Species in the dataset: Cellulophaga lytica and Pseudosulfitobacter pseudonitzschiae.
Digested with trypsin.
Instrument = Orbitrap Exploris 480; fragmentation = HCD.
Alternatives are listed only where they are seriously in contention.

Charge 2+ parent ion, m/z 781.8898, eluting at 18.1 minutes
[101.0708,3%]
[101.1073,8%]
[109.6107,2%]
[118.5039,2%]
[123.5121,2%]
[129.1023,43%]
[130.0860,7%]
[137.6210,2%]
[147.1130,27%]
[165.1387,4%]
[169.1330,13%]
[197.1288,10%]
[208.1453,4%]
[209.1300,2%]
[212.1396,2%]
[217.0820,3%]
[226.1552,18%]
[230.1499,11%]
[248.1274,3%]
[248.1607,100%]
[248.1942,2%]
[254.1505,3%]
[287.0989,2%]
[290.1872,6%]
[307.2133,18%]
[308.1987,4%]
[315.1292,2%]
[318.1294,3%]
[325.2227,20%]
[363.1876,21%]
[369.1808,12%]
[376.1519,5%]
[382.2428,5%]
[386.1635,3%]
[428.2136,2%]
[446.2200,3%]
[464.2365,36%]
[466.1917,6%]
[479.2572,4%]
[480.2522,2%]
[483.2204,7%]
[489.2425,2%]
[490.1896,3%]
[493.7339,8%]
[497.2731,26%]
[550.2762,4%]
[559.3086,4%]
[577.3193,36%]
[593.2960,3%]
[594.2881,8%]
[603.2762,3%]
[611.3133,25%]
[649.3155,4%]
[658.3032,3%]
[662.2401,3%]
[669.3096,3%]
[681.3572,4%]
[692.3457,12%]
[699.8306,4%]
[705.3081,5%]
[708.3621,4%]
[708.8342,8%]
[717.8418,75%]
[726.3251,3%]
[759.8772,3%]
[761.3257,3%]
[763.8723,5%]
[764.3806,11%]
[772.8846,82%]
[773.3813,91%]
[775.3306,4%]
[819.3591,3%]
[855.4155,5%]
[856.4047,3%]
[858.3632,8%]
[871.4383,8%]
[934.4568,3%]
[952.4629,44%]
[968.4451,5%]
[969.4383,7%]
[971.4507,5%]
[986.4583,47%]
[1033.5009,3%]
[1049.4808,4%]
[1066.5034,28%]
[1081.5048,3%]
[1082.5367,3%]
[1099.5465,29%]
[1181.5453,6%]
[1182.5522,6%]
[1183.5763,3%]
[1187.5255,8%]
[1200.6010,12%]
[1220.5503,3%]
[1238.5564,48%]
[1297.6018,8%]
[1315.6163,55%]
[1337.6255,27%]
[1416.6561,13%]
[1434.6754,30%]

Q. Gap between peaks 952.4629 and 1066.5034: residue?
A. The residue mass of asparagine (N) is 114.0429, which matches the gap of 114.0405.

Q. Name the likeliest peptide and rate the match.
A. {"KPVGDNPYDITDTK": "99%"}

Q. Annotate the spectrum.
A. y2 at 248.1607 | precursor-NH3^2 at 773.3813 | precursor-H2O^2 at 772.8846 | y13^2 at 717.8418 | b12 at 1315.6163 | y11 at 1238.5564 | b9 at 986.4583 | y8 at 952.4629 | y1-H2O at 129.1023 | y4 at 464.2365 | y5 at 577.3193 | y13 at 1434.6754 | b10 at 1099.5465 | y9 at 1066.5034 | y12 at 1337.6255 | y1 at 147.1130 | b5 at 497.2731 | b6 at 611.3133 | y3 at 363.1876 | b3 at 325.2227 | b2 at 226.1552 | b3-H2O at 307.2133 | b13 at 1416.6561 | int PV-CO at 169.1330 | y6 at 692.3457 | b11 at 1200.6010 | y2-H2O at 230.1499 | int PV at 197.1288 | b9^2 at 493.7339 | b13^2 at 708.8342 | b8 at 871.4383 | a1 at 101.1073 | b12-H2O at 1297.6018 | b6-NH3 at 594.2881 | y1-NH3 at 130.0860 | int PVGDN at 483.2204 | b9-NH3 at 969.4383 | y10 13C at 1182.5522 | y10 at 1181.5453 | int PYD at 376.1519 | b9-H2O at 968.4451 | y7 at 855.4155 | int PYDITD at 705.3081 | b4 at 382.2428 | b12-H2O^2 at 649.3155 | b7 at 708.3621 | b10^2 at 550.2762 | y5-H2O at 559.3086 | b5-H2O at 479.2572 | b13-H2O^2 at 699.8306 | y9-NH3 at 1049.4808 | b3-NH3 at 308.1987 | b2-H2O at 208.1453 | b6-H2O at 593.2960 | y4-H2O at 446.2200 | int TDT at 318.1294 | int TD at 217.0820 | b12^2 at 658.3032 | int PVG at 254.1505 | y11-H2O at 1220.5503 | b11-NH3 at 1183.5763 | y8-H2O at 934.4568 | y12^2 at 669.3096 | b2-NH3 at 209.1300 | int GDN at 287.0989 | b5-NH3 at 480.2522 | y7^2 at 428.2136

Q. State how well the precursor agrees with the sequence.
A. The error is +1.7 ppm, given a calculated m/z of 781.8885.